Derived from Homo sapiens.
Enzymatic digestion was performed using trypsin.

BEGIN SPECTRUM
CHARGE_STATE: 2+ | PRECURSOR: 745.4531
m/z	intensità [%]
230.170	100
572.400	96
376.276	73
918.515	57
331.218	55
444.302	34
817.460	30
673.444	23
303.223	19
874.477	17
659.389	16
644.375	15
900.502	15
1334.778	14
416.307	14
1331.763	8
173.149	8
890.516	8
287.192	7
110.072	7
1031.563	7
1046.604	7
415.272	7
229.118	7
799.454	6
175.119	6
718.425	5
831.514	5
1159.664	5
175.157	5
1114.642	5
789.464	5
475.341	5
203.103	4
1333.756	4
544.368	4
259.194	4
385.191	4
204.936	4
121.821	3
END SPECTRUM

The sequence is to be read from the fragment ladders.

The neutral mass is 1488.892 Da for the 2+ precursor at m/z 745.4531.

We read the y series from the C-terminus, starting from water plus a proton (19.018):
y1 376.276: +357.258 = K(+229.16)
y2 475.341: +99.065 = V
y3 572.400: +97.059 = P
y4 673.444: +101.044 = T
y6 831.514: +158.070 = a gap that could be A + S, or G + T
y8 1046.604: +215.090 = a gap that could be N + T, or Q + S
Gap from the last y ion to MH+: 443.29 = a gap that could be L/I + T, after taking off the terminal +229.16

b ladder, starting at 1.007 for a proton, read from the N-terminus:
b1 331.218: +330.211 = T with the terminal +229.16
b2 444.302: +113.084 = L/I
b4 659.389: +215.087 = a gap that could be N + T, or Q + S
b6 817.460: +158.071 = a gap that could be A + S, or G + T
b7 918.515: +101.055 = T
b9 1114.642: +196.127 = a gap that could be P + V
MH+ minus water minus the last b ion: 357.25 = K(+229.16)

Reading, N- to C-terminus: [+229.1629]-TL<gap 215.087><gap 158.071>TPVK[+229.1629] (unresolved stretches are given as masses). Any L could be I.

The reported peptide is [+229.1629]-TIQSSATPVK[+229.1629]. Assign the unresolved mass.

215.087 = QS (calculated 215.091)
158.071 = SA (calculated 158.069)
Total: 1488.892 Da calculated, 1488.892 Da from the precursor.

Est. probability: 99%
Peak identities: intact tag 230.170, a1 303.223, b1 331.218, y1 376.276, a2 416.307, b2 444.302, y2 475.341, a3 544.368, y3 572.400, b4 659.389, y4 673.444, a6 789.464, b6-H2O 799.454, b6 817.460, y6 831.514, a7 890.516, b7-H2O 900.502, b7 918.515, y8 1046.604, b9 1114.642